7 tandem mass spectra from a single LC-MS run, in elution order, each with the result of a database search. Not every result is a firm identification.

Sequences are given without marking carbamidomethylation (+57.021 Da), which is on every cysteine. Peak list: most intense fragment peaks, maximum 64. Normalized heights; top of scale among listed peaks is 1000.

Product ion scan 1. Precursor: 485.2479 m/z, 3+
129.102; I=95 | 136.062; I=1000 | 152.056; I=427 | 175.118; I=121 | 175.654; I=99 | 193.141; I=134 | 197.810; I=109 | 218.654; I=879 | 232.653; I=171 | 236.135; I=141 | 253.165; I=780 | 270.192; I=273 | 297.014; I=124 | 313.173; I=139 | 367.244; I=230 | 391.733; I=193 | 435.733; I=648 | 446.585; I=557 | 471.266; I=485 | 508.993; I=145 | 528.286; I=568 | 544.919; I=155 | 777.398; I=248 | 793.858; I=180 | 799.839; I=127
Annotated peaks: 175.118 y1+, 232.653 b4++, 236.135 y4++, 253.165 b2-NH3+, 270.192 b2+, 313.173 y6++, 367.244 b3+, 471.266 y4+, 528.286 y5+
Best hit: LRPPPTS[Phospho]PGPQAR
Probability: 0.80
Also possible: LRPPPT[Phospho]SPGPQAR (prob. 0.20)
Protein match: TSC22 domain family protein 4 (TSC22D4, Q9Y3Q8)

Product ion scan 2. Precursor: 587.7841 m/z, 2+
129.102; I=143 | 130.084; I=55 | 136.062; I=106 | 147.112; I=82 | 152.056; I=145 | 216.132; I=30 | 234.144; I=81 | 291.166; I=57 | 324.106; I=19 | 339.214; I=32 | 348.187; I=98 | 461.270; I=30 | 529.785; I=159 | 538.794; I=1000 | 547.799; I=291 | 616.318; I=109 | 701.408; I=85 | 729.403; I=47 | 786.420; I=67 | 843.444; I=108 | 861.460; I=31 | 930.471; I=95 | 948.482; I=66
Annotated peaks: 129.102 y1-H2O+, 130.084 y1-NH3+, 147.112 y1+, 216.132 y2-H2O+, 234.144 y2+, 291.166 y3+, 324.106 b2+, 339.214 b3-H3PO4+, 348.187 y4+, 461.270 y5+, 538.794 prec-H3PO4++, 616.318 b5-H3PO4+, 729.403 b6-H3PO4+, 786.420 b7-H3PO4+, 843.444 b8-H3PO4+, 930.471 b9-H3PO4+
Best hit: RS[Phospho]LYNLGGSK
Probability: 0.99
Protein match: Keratin, type II cytoskeletal 5 (KRT5, P13647)
Peptide ends: one end was not made by the enzyme

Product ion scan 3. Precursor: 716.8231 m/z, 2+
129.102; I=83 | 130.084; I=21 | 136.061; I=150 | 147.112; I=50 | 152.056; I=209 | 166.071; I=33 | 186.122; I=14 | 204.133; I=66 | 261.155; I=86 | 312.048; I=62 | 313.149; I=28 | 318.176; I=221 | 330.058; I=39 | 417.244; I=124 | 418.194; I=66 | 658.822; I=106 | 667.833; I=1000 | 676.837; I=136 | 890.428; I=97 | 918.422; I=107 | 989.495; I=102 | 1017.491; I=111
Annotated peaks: 129.102 y1-H2O+, 130.084 y1-NH3+, 147.112 y1+, 186.122 y2-H2O+, 204.133 y2+, 261.155 y3+, 318.176 y4+, 417.244 y5+, 667.833 prec-H3PO4++, 918.422 b9-H3PO4+, 1017.491 b10-H3PO4+
Best hit: RGFSCGS[Phospho]AIVGGGK
Probability: 0.45
Also possible: RGFS[Phospho]CGSAIVGGGK (prob. 0.45)
Protein match: Keratin, type II cytoskeletal 4 (KRT4, P19013)

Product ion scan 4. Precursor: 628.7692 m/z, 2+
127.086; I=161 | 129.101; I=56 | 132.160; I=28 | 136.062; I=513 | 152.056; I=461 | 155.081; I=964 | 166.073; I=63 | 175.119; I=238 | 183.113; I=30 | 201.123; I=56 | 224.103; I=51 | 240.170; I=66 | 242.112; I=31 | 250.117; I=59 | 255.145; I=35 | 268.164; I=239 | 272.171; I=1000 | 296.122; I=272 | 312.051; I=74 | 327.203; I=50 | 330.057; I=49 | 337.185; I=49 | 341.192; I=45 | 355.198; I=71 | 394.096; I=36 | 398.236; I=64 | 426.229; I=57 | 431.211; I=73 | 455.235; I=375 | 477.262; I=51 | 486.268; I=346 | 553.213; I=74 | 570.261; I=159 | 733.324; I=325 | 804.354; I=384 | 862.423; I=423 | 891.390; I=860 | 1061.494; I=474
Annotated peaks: 127.086 a2+, 155.081 b2+, 175.119 y1+, 183.113 LS-H2O internal, 201.123 LS internal, 240.170 a3+, 255.145 y2-NH3+, 268.164 b3+, 272.171 y2+, 327.203 a4+, 337.185 b4-H2O+, 341.192 y3-H3PO4+, 355.198 b4+, 398.236 a5+, 426.229 b5+, 455.235 y4-H3PO4+, 553.213 y4+, 570.261 y5-H3PO4+, 733.324 y6-H3PO4+, 804.354 y7-H3PO4+, 891.390 y8-H3PO4+, 1061.494 y10-H3PO4+
Best hit: PGLSAYDNS[Phospho]PR
Probability: 0.99
Protein match: Bcl-2-associated transcription factor 1 (BCLAF1, Q9NYF8)
Peptide ends: one end was not made by the enzyme

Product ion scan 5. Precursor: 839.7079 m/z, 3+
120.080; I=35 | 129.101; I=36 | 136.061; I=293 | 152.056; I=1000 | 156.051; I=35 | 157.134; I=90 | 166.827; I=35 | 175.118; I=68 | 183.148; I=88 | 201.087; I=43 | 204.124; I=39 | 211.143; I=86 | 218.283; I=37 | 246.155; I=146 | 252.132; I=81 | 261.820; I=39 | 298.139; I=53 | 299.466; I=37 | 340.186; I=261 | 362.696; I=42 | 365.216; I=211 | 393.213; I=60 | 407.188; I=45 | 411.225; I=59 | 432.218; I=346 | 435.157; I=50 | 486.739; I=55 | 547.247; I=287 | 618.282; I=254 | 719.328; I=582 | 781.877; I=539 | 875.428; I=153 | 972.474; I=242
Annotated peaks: 175.118 y1+, 246.155 y2+, 298.139 b3+, 340.186 PLE internal, 393.213 b4-H2O+, 411.225 b4+, 432.218 y4+, 547.247 y5+, 618.282 y6+
Best hit: EPALPLEPDSGGNTSPGVT[Phospho]AN[Deamidated]GEAR
Probability: 0.70

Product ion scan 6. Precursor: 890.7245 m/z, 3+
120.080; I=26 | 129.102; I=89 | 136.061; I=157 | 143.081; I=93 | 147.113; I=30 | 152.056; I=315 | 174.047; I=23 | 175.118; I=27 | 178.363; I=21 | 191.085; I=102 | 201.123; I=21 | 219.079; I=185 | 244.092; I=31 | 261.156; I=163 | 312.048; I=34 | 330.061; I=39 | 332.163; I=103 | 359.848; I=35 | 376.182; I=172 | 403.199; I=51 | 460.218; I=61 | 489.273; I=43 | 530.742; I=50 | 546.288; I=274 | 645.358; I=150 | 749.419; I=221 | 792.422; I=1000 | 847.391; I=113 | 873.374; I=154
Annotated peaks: 129.102 y1-H2O+, 147.113 y1+, 191.085 a2+, 219.079 b2+, 261.156 y2+, 332.163 b3+, 376.182 y3+, 403.199 b4+, 546.288 y5+, 645.358 y6+
Best hit: SMLAISGHLDSDDDSGS[Phospho]GSLVGIDNK
Probability: 0.20
Also possible: SMLAISGHLDSDDDS[Phospho]GSGSLVGIDNK (prob. 0.20); SMLAISGHLDSDDDSGSGS[Phospho]LVGIDNK (prob. 0.15); SMLAISGHLDS[Phospho]DDDSGSGSLVGIDNK (prob. 0.15)

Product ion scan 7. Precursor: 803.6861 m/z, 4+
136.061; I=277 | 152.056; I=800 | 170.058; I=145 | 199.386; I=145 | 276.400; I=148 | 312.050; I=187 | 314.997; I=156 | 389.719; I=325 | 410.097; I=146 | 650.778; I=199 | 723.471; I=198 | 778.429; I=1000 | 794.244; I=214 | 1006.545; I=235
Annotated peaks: 389.719 y6++, 778.429 y6+, 1006.545 y8+
Best hit: PSLLNPTGSILVSS[Phospho]PLKPNPLDLPQLQHR
Probability: 0.25
Also possible: PS[Phospho]LLNPTGSILVSSPLKPNPLDLPQLQHR (prob. 0.20); PSLLNPTGSILVS[Phospho]SPLKPNPLDLPQLQHR (prob. 0.05); PSLLNPTGS[Phospho]ILVSSPLKPNPLDLPQLQHR (prob. 0.05)

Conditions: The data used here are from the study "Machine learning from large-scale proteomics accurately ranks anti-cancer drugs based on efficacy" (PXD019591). The material is from Homo sapiens. Experimental condition: material: cancer cell line. The proteins had been digested by trypsin. The instrument used was Q Exactive Plus.